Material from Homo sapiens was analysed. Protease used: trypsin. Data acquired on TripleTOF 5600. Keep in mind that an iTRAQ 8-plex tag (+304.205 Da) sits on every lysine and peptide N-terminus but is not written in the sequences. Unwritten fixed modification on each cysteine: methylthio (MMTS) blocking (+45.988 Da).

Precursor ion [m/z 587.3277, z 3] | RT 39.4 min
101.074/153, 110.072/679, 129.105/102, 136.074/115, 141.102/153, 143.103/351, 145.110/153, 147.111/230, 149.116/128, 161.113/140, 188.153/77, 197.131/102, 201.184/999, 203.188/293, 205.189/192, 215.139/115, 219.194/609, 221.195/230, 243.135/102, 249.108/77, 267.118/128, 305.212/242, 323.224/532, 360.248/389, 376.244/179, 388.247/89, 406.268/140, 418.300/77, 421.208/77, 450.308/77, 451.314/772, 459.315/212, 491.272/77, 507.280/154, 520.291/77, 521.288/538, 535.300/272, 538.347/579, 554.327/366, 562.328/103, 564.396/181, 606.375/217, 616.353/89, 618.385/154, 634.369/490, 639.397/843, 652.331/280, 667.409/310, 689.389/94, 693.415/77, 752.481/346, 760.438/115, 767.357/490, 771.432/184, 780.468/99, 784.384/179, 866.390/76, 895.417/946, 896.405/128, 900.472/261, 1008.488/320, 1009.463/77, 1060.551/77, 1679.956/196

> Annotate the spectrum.
895.417 [b5], 639.397 [y3], 451.314 [y1], 538.347 [y2], 521.288 [b2], 767.357 [b4], 752.481 [y4], 1008.488 [b6], 652.331 [b3], 305.212 [intact tag], 406.268 [b1]

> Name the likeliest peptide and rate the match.
TDMDQIITSK
Match confidence: 0.99
Alternative assignments: n/a

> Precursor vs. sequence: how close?
The m/z should be 587.3288 in theory, so the error is -2.0 ppm.

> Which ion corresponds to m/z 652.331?
mz=652.331; ion=b3; description=the first 3 residues (TDM), charge 1+

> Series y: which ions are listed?
y1, y2, y3 and y4.

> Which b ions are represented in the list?
b1, b2, b3, b4, b5 and b6.